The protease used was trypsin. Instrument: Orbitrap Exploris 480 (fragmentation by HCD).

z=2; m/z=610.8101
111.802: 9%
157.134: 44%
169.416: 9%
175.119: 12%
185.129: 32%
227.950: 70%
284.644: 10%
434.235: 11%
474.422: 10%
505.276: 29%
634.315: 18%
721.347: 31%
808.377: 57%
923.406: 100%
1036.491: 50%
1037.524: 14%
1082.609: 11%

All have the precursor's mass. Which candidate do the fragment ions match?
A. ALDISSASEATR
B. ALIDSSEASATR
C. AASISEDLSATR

Answer: B
How many b and y ions match? 6 for A, 9 for B and 2 for C.

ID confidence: almost certain
Fragment annotation: 157.134 = a2; 175.119 = y1; 185.129 = b2; 434.235 = y4; 505.276 = y5; 634.315 = y6; 721.347 = y7; 808.377 = y8; 923.406 = y9; 1036.491 = y10